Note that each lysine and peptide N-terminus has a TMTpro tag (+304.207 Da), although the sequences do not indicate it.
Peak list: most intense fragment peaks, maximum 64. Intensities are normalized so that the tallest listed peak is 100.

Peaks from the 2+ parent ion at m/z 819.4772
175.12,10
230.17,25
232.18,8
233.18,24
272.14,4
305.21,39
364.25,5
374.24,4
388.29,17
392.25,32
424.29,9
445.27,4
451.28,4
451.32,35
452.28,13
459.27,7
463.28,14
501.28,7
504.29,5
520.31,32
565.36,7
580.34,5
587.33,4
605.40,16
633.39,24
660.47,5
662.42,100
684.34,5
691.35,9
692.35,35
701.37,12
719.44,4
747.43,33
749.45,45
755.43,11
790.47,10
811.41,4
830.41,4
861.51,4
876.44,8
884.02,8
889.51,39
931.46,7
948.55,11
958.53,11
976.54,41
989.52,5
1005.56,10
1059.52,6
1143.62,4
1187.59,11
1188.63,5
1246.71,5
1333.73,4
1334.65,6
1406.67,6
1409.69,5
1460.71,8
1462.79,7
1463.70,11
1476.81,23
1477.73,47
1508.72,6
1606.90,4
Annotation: y1 at 451.32 | y2 at 565.36 | y3 at 662.42 | y4 at 749.45 | y7 at 1005.56 | y10 at 1246.71 | b1 at 392.25 | b2 at 463.28 | b3 at 520.31 | b4 at 633.39 | b5 at 747.43 | b7 at 889.51 | b8 at 976.54 | b2-18 at 445.27 | b8-18 at 958.53 | a1 at 364.25 | a4 at 605.40 | a5 at 719.44 | a7 at 861.51 | a8 at 948.55 | tag ion at 305.21
Candidate: SAGINAASPNK
Assignment confidence: confident
Not ruled out: none found
PTMs: only the fixed ones | Molecular formula: C58[13C]14H122N16[15N]4O22 | Monoisotopic mass: 1636.9394 Da | Error: +0.3 ppm | Bond coverage: 9 of 10 | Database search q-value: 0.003 | Source protein: Maltose/maltodextrin-binding periplasmic protein (malE, P0AEX9) | Neutral mass: 1636.940 Da | Specificity: one end was not made by the enzyme

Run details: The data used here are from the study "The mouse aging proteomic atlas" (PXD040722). Sample organism: Mus musculus. Sample conditions: strain: C57BL/6J; genotype: wild type; mixed in run: ages 6, 15, 24 and 30 months. The protease here was trypsin. Instrument | Orbitrap Fusion Lumos.